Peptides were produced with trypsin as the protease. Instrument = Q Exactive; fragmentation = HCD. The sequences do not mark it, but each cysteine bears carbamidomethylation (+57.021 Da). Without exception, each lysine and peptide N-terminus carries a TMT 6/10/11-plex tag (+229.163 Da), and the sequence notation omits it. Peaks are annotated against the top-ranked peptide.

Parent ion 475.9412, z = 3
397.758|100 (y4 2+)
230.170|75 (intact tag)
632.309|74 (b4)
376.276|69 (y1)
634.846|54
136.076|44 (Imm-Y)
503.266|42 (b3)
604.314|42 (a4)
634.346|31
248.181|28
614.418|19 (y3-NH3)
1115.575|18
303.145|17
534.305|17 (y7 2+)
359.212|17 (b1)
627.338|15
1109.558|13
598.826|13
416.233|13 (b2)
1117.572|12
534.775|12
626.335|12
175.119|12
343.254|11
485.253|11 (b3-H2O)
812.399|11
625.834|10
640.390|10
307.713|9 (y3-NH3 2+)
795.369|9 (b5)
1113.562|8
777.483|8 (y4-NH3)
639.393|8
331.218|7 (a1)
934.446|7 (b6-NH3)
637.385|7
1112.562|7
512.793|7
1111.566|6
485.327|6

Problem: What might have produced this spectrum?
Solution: EGSEYRVK
Probability: 99%

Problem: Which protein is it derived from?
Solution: Rho GDP-dissociation inhibitor 2 (ARHGDIB, P52566), residues 103 to 110.

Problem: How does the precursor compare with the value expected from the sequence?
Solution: Calculated m/z 475.9416 implies an error of -0.8 ppm.

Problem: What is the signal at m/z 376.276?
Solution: Ion y1 is the peak at m/z 376.276: the last residue (K), charge 1+.

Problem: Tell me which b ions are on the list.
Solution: b1, b2, b3, b4 and b5.